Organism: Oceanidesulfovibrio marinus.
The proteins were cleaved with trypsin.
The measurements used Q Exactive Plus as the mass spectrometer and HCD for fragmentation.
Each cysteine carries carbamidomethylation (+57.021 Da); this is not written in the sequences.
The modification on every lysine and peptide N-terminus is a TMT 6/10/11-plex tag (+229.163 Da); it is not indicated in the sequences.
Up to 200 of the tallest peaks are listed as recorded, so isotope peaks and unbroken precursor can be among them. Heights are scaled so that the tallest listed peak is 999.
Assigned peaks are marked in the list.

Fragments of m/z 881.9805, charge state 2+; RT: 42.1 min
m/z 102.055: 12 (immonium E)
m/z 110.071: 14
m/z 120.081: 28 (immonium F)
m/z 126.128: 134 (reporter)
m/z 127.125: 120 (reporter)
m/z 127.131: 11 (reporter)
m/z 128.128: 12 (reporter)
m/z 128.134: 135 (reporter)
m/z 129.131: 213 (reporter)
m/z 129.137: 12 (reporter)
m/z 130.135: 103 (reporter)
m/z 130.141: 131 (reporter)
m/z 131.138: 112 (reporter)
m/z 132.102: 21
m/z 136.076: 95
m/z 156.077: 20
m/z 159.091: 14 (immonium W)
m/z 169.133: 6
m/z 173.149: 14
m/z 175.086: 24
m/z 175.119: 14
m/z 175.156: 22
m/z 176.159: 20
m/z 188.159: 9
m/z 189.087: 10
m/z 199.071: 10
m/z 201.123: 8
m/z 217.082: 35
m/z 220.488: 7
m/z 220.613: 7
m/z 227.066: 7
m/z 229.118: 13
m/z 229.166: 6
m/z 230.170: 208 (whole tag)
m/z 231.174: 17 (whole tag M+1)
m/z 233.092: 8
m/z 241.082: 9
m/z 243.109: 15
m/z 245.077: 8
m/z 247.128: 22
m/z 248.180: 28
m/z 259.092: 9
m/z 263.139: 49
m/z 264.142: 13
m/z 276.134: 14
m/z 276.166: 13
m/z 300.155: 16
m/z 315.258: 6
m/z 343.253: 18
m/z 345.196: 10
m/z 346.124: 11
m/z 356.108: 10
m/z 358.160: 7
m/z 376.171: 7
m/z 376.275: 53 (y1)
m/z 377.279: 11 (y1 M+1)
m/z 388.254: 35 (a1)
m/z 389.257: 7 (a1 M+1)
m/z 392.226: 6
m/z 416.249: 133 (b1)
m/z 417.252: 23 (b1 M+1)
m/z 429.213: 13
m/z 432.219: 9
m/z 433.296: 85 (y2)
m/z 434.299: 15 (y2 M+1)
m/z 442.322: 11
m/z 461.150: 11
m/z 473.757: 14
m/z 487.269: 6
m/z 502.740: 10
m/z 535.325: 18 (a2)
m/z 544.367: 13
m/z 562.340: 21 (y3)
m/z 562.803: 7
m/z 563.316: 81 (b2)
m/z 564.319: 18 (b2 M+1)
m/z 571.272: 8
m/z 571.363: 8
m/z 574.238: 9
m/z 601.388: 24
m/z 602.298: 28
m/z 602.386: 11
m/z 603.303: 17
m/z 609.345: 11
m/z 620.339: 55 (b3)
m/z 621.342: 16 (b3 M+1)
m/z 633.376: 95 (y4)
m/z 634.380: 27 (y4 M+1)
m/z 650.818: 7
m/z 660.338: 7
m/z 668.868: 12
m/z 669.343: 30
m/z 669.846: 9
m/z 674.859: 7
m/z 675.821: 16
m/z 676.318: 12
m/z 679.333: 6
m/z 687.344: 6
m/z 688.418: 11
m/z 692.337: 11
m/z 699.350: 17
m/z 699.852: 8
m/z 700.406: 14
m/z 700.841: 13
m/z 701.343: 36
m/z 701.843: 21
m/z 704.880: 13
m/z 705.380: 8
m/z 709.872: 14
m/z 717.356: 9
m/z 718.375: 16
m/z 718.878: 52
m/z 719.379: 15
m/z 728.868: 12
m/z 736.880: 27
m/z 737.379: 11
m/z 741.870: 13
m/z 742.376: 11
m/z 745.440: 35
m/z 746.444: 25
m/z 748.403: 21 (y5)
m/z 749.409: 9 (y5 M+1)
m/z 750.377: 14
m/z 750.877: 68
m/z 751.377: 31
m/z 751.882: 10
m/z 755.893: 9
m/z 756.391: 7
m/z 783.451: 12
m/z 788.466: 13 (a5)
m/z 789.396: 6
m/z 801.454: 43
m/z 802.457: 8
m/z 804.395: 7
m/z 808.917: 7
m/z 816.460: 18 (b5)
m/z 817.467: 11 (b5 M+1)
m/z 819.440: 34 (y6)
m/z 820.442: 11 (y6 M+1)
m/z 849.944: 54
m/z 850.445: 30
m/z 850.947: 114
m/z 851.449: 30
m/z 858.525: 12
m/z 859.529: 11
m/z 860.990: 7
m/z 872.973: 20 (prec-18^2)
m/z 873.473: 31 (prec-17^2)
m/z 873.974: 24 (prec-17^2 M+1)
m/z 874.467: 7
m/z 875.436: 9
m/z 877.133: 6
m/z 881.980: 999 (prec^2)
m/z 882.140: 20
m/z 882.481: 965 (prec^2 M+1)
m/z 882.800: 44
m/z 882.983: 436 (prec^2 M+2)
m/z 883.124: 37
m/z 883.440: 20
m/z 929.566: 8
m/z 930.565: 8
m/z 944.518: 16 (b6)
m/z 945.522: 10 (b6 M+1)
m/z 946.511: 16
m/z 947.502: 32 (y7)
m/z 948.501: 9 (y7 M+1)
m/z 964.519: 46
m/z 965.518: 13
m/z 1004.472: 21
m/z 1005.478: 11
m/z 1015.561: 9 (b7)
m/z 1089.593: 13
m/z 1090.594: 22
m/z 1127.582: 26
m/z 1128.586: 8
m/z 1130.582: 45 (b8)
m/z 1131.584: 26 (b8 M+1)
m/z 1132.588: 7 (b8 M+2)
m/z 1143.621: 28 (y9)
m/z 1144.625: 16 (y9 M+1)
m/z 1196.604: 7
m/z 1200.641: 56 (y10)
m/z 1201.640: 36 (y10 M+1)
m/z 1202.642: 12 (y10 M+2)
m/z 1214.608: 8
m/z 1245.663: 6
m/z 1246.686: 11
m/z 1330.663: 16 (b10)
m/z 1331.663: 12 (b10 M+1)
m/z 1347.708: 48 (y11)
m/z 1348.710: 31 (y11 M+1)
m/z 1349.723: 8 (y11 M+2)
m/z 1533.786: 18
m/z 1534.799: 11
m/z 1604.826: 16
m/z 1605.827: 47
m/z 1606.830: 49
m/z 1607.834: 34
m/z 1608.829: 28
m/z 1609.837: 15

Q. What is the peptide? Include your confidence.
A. WFGPVQADAEGK (0.99)

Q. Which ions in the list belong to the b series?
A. b1, b2, b3, b5, b6, b7, b8 and b10.

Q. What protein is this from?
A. Alpha-2-macroglobulin family protein (E8L03_03960, A0ABX6NE97), residues 1164 to 1175; it is shared, with other genes numbering 1.

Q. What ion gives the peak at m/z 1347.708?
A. m/z 1347.708 represents y11, namely the last 11 residues (FGPVQADAEGK), charge 1+.

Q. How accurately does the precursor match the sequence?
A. Computed m/z 881.9801, giving +0.5 ppm error.